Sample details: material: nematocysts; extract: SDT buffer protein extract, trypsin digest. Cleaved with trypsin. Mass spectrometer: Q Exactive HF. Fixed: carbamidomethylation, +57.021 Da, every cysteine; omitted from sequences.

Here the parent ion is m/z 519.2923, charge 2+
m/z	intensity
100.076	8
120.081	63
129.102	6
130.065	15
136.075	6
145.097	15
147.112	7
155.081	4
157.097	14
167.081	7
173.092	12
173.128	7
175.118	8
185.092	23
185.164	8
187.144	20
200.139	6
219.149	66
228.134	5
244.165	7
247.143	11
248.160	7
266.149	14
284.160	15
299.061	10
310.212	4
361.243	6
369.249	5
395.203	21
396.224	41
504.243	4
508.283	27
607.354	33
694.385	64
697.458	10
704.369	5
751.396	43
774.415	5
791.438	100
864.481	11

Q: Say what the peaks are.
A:
- immonium F, 120.08
- immonium Y, 136.08
- int PS-CO, 157.10
- int PS-H2O, 167.08
- y1, 175.12
- int PS, 185.09
- a2, 219.15
- b2, 247.14
- int VPS-H2O, 266.15
- int VPS, 284.16
- y3, 395.20
- y7++, 396.22
- y4, 508.28
- y5, 607.35
- y6, 694.39
- y7-NH3, 774.42
- y7, 791.44

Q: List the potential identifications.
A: {"FVPSVIGYR": "very strong, 99%"}

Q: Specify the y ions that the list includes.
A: y1, y3, y4, y5, y6 and y7.

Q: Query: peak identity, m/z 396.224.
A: Ion: y7++. m/z: 396.224. Corresponds to the last 7 residues (PSVIGYR), charge 2+.

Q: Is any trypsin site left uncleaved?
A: Missed cleavages: none.